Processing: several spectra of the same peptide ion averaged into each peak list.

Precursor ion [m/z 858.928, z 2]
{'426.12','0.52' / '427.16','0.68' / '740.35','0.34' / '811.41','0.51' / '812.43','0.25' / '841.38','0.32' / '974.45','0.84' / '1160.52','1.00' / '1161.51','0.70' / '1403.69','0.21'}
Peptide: QSVEIWYATSEYLK
ID confidence: high, 90%
Alternatives: -
PTMs: none | Cleavages seen: 4 of 13 | Protein match: DNA-directed RNA polymerase subunit beta'' (rpoC2, P16025) | Organism: Zea mays | Order not fixed by the main ion series: Q1-I5, T9-K14
Identified fragments:
  426.12 b4-H2O
  427.16 b4-NH3
  740.35 y6
  811.41 y7
  812.43 y7 isotope
  974.45 y8
  1160.52 y9
  1161.51 y9 isotope

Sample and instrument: The sample under study is from Zea mays. Note that fragmentation was by HCD. The fragment scans are low resolution (about ±0.5 m/z).